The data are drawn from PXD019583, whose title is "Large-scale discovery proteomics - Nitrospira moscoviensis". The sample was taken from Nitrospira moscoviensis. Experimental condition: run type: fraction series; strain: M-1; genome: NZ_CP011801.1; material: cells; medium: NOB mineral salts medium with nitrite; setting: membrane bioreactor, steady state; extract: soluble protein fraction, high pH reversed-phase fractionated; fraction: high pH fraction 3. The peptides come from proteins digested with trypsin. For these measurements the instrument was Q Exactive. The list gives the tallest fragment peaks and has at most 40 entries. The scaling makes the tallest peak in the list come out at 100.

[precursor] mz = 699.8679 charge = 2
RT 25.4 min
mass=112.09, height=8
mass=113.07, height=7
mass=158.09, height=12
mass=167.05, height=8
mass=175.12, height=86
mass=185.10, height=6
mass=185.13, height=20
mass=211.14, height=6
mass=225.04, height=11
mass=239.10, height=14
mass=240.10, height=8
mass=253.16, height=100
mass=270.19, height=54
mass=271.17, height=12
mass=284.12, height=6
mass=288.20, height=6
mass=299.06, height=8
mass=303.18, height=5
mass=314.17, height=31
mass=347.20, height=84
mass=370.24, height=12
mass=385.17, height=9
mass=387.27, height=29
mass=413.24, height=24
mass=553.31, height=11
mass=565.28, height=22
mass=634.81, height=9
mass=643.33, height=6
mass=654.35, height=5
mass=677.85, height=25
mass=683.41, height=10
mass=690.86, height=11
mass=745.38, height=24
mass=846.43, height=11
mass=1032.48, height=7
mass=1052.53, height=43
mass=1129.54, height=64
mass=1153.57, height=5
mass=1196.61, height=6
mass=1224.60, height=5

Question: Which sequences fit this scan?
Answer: LRPGETPSVDTAR
Match confidence: 99%
Other candidates: none found

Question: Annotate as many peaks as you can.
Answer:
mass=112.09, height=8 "Imm-R-NH3"
mass=113.07, height=7 "unassigned"
mass=158.09, height=12 "y1-NH3"
mass=167.05, height=8 "unassigned"
mass=175.12, height=86 "y1"
mass=185.10, height=6 "unassigned"
mass=185.13, height=20 "unassigned"
mass=211.14, height=6 "unassigned"
mass=225.04, height=11 "unassigned"
mass=239.10, height=14 "unassigned"
mass=240.10, height=8 "unassigned"
mass=253.16, height=100 "b2-NH3"
mass=270.19, height=54 "b2"
mass=271.17, height=12 "unassigned"
mass=284.12, height=6 "int(PGE)"
mass=288.20, height=6 "unassigned"
mass=299.06, height=8 "unassigned"
mass=303.18, height=5 "unassigned"
mass=314.17, height=31 "unassigned"
mass=347.20, height=84 "y3"
mass=370.24, height=12 "unassigned"
mass=385.17, height=9 "int(PGET)"
mass=387.27, height=29 "unassigned"
mass=413.24, height=24 "unassigned"
mass=553.31, height=11 "b5"
mass=565.28, height=22 "y11(2+)"
mass=634.81, height=9 "y12-NH3(2+)"
mass=643.33, height=6 "y12(2+)"
mass=654.35, height=5 "b6"
mass=677.85, height=25 "unassigned"
mass=683.41, height=10 "unassigned"
mass=690.86, height=11 "parent-H2O(2+)"
mass=745.38, height=24 "y7"
mass=846.43, height=11 "y8"
mass=1032.48, height=7 "y10"
mass=1052.53, height=43 "b10"
mass=1129.54, height=64 "y11"
mass=1153.57, height=5 "b11"
mass=1196.61, height=6 "unassigned"
mass=1224.60, height=5 "unassigned"

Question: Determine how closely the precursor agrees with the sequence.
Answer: A theoretical m/z of 699.8704 puts the error at -3.6 ppm.

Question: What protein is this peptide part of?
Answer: DNA-directed RNA polymerase subunit beta (rpoB, A0A0K2GAJ6), residues 377 to 389.

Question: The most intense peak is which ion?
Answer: The peak at m/z 253.16 is assigned to b2-NH3, which represents the first 2 residues (LR), charge 1+ after loss of ammonia.